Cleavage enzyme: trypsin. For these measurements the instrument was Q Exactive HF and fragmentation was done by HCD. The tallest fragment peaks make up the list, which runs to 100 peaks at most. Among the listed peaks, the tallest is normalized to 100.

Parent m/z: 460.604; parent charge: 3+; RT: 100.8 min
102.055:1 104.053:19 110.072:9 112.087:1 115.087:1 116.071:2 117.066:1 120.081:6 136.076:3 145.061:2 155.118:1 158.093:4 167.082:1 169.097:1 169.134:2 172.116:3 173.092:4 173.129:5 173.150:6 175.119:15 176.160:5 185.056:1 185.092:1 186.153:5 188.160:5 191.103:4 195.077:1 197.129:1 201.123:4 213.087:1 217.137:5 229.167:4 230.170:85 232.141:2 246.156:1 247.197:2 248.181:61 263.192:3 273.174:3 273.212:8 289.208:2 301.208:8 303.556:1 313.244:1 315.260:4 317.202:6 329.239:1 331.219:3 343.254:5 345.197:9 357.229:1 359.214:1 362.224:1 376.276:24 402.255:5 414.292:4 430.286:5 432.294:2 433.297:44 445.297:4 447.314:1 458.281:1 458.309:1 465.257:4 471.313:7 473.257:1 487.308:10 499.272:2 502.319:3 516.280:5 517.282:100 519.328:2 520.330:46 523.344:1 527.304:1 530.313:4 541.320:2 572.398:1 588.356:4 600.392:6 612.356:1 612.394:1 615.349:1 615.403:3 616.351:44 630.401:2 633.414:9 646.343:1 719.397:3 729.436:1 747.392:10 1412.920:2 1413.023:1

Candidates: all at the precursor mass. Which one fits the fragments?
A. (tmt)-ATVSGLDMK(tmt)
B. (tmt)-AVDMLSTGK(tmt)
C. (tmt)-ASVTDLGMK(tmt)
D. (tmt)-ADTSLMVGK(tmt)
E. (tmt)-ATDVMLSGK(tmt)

(tmt)-ATDVMLSGK(tmt), labeled E.

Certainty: 99%
Fragment assignments: {"104.053": "M immonium", "117.066": "internal-SG-CO", "145.061": "internal-SG", "173.129": "internal-LS-CO", "201.123": "internal-LS", "230.170": "whole tag", "273.212": "a1", "301.208": "b1", "376.276": "y1", "402.255": "b2", "433.297": "y2", "499.272": "b3-H2O", "502.319": "y3-H2O", "517.282": "b3", "520.330": "y3", "588.356": "a4", "615.403": "y4-H2O", "616.351": "b4", "633.414": "y4", "719.397": "a5", "747.392": "b5"}